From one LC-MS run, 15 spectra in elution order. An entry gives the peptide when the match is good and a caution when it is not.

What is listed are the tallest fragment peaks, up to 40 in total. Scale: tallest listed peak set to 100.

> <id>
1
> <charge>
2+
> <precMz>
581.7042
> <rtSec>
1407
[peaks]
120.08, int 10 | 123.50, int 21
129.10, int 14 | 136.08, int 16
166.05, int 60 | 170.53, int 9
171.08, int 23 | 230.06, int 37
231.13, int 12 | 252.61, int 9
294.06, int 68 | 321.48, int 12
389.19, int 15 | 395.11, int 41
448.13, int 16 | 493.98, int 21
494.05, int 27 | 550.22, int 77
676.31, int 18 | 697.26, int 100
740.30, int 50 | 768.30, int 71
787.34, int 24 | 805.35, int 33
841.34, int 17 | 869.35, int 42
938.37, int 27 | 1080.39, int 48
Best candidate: none found

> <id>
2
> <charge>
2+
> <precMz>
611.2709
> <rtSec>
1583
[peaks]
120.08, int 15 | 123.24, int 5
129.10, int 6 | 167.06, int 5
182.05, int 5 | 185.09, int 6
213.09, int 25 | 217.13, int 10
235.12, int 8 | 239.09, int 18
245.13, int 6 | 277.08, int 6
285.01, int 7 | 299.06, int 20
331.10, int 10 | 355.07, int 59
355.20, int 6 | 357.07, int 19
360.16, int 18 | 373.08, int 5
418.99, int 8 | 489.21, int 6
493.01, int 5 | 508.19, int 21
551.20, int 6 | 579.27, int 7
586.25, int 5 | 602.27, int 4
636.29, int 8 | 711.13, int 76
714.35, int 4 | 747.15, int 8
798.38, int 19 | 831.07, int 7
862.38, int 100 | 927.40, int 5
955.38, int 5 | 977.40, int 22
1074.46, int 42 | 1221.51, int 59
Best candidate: no peptide assigned

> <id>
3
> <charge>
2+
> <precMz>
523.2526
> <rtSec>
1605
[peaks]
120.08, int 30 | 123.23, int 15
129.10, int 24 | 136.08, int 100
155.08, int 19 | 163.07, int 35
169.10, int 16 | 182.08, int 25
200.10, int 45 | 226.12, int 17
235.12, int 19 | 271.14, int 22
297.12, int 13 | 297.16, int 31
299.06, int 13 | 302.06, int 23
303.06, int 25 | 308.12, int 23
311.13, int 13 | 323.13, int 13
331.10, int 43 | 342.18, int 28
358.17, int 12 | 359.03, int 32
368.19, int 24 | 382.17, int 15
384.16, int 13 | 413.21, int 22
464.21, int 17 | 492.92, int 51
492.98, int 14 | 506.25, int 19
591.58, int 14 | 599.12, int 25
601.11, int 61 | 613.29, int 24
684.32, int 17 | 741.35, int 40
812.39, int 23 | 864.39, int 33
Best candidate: GAAAAAAEAGAASG
Assignment confidence: confident
Molecular formula: C41H68N14O18 | Backbone bonds with an ion: 9 of 13
Matched peaks:
* 163.07 = y2
* 200.10 = b3
* 271.14 = b4
* 342.18 = b5
* 413.21 = b6
* 613.29 = b8
* 684.32 = b9
* 741.35 = b10
* 812.39 = b11

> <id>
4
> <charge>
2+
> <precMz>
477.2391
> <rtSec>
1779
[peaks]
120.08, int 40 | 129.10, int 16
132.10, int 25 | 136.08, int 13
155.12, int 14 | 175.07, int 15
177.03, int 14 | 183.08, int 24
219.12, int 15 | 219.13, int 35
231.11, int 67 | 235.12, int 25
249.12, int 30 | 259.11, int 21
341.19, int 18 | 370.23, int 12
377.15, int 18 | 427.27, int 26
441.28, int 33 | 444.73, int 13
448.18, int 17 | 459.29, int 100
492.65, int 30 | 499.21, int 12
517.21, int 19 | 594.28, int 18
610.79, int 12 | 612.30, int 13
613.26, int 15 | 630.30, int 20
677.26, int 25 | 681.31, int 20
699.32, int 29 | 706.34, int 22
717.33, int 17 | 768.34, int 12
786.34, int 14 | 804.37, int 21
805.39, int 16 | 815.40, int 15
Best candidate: no reliable match

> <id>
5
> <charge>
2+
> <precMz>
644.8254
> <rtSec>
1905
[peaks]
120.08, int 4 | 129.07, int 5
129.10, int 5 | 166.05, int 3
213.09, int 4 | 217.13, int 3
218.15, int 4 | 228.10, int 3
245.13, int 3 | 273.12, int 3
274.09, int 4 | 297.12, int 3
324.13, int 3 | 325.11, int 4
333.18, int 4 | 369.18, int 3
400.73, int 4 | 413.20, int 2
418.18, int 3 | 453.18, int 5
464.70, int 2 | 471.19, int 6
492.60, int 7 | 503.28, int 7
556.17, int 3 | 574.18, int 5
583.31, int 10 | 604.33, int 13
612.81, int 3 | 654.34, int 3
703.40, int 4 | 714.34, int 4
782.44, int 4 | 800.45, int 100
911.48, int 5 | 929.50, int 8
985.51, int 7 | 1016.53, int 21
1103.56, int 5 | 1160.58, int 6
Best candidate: not identified

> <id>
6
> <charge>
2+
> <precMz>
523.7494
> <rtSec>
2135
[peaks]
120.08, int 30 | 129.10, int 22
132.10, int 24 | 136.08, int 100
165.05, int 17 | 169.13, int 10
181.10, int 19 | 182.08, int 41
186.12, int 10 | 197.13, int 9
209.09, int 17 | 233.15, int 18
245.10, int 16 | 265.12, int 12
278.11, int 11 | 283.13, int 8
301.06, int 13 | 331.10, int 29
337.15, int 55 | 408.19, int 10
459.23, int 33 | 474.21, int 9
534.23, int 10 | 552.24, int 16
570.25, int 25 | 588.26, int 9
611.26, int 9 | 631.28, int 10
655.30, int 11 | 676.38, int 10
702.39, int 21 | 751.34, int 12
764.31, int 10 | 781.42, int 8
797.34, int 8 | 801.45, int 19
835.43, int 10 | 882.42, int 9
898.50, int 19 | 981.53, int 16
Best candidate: EPQAGSPM(ox)TL
Assignment confidence: probable
Molecular formula: C43H71N11O17S | Backbone bonds with an ion: 3 of 9
Matched peaks:
* 132.10 = y1
* 209.09 = b2-H2O
* 233.15 = y2
* 337.15 = b3-H2O
* 408.19 = b4-H2O
* 459.23 = y4-H2O
* 552.24 = b6-H2O
* 570.25 = b6

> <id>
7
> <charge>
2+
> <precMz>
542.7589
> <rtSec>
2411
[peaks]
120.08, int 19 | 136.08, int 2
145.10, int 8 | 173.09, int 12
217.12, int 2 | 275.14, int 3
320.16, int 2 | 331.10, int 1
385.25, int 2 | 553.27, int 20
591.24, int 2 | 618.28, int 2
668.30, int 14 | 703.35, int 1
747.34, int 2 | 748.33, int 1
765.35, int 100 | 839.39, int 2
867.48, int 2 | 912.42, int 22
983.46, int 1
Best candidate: TAFPDGRSSF
Assignment confidence: confident
Molecular formula: C48H69N13O16 | Backbone bonds with an ion: 5 of 9
Matched peaks:
* 145.10 = a2
* 173.09 = b2
* 320.16 = b3
* 553.27 = y5
* 668.30 = y6
* 747.34 = y7-H2O
* 748.33 = y7-NH3
* 765.35 = y7
* 912.42 = y8
* 983.46 = y9

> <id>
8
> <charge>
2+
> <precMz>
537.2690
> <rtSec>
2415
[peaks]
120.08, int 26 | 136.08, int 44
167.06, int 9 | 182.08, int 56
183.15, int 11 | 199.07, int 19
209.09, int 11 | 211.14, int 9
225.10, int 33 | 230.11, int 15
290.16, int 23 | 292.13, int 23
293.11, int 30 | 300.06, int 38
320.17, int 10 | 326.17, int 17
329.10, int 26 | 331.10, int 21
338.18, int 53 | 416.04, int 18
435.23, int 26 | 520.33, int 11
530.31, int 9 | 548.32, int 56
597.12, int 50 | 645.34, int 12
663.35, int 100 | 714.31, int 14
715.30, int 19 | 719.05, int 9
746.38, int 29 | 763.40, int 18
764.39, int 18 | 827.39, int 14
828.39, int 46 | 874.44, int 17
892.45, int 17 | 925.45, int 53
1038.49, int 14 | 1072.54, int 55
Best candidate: HSLPIDTQY
Assignment confidence: confident
Molecular formula: C48H72N12O16 | Backbone bonds with an ion: 7 of 8
Matched peaks:
* 136.08 = immonium Y
* 182.08 = y1
* 183.15 = internal LP-CO
* 211.14 = internal LP
* 225.10 = b2
* 230.11 = internal TQ
* 292.13 = y2-H2O
* 293.11 = y2-NH3
* 320.17 = b3-H2O
* 326.17 = internal PID
* 338.18 = b3
* 435.23 = b4
* 520.33 = a5
* 530.31 = b5-H2O
* 548.32 = b5
* 645.34 = b6-H2O
* 663.35 = b6
* 746.38 = b7-H2O
* 764.39 = b7
* 874.44 = b8-H2O
* 892.45 = b8

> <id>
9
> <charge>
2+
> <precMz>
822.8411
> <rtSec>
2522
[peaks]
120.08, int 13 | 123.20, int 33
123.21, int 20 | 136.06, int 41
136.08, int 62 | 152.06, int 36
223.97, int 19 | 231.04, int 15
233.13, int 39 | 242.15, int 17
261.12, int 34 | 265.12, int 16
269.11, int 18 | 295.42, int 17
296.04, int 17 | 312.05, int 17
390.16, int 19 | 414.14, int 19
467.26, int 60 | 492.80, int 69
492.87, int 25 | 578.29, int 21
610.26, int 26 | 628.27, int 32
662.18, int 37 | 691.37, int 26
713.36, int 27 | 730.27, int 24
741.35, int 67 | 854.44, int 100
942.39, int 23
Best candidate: not identified

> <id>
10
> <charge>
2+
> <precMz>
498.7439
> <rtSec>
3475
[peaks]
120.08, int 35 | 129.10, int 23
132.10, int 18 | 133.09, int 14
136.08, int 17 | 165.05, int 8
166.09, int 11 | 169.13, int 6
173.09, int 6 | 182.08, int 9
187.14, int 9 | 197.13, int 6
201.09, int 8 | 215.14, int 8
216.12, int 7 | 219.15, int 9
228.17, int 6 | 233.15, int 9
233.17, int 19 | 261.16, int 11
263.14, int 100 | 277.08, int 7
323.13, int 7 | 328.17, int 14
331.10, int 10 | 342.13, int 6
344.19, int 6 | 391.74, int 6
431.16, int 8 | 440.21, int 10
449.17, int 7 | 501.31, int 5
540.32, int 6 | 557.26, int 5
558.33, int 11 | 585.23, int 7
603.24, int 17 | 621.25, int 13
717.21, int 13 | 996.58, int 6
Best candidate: TAM(ox)ETAIPF
Assignment confidence: probable
Molecular formula: C44H69N9O15S | Backbone bonds with an ion: 5 of 8
Matched peaks:
* 166.09 = y1
* 173.09 = b2
* 263.14 = y2
* 431.16 = b4-H2O
* 449.17 = b4
* 557.26 = b6-CH4SO
* 603.24 = b6-H2O
* 621.25 = b6

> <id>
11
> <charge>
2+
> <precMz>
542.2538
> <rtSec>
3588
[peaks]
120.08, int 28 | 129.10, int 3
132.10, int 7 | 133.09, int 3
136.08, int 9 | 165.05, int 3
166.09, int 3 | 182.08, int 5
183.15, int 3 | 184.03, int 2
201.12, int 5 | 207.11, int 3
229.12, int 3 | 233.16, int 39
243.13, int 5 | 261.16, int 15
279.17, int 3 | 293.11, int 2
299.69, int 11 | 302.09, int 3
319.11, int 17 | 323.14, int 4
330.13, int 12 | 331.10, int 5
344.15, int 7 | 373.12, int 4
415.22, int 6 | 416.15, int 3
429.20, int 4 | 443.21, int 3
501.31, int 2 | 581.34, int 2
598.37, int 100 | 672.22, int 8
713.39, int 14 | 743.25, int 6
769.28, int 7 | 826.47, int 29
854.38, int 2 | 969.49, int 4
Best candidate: unidentified

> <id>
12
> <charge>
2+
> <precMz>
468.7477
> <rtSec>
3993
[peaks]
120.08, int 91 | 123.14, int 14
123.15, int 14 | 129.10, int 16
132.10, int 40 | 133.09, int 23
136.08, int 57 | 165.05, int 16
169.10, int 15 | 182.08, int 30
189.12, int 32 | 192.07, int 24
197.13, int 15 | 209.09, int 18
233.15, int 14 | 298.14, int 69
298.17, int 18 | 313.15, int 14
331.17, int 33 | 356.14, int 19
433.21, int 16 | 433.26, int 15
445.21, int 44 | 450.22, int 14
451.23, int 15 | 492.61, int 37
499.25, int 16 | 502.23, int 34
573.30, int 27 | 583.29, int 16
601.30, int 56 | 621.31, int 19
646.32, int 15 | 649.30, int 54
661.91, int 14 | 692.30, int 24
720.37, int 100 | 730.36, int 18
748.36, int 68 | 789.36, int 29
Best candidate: FPAEFGVVA
Assignment confidence: likely
Matched peaks:
* 120.08 = immonium F
* 189.12 = y2
* 298.14 = internal PAE
* 445.21 = b4
* 502.23 = internal PAEFG
* 601.30 = internal PAEFGV
* 621.31 = y6
* 649.30 = b6
* 720.37 = a7
* 730.36 = b7-H2O
* 748.36 = b7

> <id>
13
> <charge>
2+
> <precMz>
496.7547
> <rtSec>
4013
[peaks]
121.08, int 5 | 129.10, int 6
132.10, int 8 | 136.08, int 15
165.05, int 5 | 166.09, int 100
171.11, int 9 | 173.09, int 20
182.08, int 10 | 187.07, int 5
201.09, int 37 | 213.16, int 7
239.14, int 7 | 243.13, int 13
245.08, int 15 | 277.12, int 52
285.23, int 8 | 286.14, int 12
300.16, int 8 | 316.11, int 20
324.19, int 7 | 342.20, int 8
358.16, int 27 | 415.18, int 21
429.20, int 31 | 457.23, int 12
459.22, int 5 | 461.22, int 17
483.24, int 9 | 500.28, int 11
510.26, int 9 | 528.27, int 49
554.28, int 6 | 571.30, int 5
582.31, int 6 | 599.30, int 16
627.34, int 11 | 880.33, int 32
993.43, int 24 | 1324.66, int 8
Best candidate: VADELVAEF
Assignment confidence: probable
Molecular formula: C45H69N9O16 | Backbone bonds with an ion: 6 of 8
Matched peaks:
* 166.09 = y1
* 171.11 = b2
* 277.12 = y2-H2O
* 286.14 = b3
* 300.16 = internal VAE
* 316.11 = internal ADE
* 324.19 = internal ELV-H2O
* 342.20 = internal ELV
* 358.16 = internal DEL
* 415.18 = b4
* 429.20 = internal ADEL
* 457.23 = internal DELV
* 510.26 = b5-H2O
* 528.27 = b5
* 627.34 = b6

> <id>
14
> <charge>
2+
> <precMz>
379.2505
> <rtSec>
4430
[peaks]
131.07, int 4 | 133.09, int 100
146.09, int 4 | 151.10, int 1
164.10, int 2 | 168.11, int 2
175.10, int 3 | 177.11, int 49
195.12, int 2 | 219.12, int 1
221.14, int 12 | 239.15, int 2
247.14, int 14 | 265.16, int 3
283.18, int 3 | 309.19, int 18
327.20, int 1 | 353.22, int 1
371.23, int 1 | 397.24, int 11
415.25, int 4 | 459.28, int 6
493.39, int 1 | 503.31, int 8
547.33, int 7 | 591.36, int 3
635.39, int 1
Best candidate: no peptide assigned

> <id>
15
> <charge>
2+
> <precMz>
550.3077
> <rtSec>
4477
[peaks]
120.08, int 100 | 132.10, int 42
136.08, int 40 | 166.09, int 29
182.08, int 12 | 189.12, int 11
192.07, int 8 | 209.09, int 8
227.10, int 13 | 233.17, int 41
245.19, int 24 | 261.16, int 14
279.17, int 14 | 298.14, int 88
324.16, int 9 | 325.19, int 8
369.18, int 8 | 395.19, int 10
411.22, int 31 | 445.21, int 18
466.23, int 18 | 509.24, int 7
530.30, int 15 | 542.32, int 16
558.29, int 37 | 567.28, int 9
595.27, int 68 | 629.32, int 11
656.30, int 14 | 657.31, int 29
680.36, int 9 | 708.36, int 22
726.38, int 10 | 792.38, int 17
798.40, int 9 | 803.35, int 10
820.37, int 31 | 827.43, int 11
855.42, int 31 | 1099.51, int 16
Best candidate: FLPEAPAELL
Assignment confidence: probable
Molecular formula: C53H82N10O15 | Backbone bonds with an ion: 5 of 9
Matched peaks:
* 120.08 = immonium F
* 132.10 = y1
* 233.17 = a2
* 245.19 = y2
* 261.16 = b2
* 298.14 = internal PEA
* 369.18 = internal EAPA
* 395.19 = internal PEAP
* 411.22 = internal LPEA
* 466.23 = internal PEAPA
* 530.30 = a5
* 542.32 = y5
* 558.29 = b5
* 595.27 = internal PEAPAE
* 726.38 = b7
* 827.43 = a8
* 855.42 = b8

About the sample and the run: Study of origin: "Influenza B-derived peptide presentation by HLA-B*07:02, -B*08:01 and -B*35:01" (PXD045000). The sample comes from Homo sapiens. Recorded for this sample: strain: C1R.B*35:01; material: B-lymphoblastoid cells; genotype: transfected with HLA-B*35:01; treatment: uninfected; extract: HLA class I peptides immunopurified with W6/32 antibody; fraction: pool 5. Protease digestion: not performed. The experiment used Q Exactive as its mass spectrometer.